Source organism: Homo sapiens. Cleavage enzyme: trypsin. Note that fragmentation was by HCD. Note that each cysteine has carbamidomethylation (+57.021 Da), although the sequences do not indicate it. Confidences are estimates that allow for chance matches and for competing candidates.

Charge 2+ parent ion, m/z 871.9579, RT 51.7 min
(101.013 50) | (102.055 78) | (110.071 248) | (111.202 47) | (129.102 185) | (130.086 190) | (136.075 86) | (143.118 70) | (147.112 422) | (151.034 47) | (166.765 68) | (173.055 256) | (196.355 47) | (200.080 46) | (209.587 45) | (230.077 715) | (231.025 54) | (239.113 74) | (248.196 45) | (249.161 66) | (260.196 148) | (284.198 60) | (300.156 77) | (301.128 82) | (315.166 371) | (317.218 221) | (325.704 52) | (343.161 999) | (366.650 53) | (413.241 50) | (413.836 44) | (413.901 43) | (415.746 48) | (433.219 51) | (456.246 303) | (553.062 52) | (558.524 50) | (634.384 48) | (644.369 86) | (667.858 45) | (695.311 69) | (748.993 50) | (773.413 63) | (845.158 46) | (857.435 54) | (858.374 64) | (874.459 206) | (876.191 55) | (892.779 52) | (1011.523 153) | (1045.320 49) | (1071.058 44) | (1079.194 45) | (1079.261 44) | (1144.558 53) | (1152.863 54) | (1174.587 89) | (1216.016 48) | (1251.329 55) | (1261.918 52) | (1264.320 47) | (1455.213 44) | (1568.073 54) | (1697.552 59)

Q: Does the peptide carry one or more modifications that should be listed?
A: Yes, this peptide carries carbamylation on the N-terminus.

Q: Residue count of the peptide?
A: 15 amino acid residues.

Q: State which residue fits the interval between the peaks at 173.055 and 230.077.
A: A difference of 57.022 is observed; it matches glycine (G), residue mass 57.021.

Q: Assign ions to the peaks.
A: 343.161 b3; 230.077 b2; 147.112 y1; 315.166 a3; 456.246 b4; 173.055 b1; 110.071 immonium H; 317.218 y3; 874.459 y8; 130.086 y1-NH3; 129.102 y1-H2O; 1011.523 y9; 260.196 y2; 1174.587 y10; 136.075 immonium Y; 644.369 y6; 301.128 int YH; 102.055 immonium E; 239.113 int HT; 773.413 y7; 284.198 int GLL; 857.435 y8-NH3

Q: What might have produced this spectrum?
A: [Carbamyl]-EGLLLYHTENNVGLK
Probability: 99%

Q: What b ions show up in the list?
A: b1, b2, b3 and b4.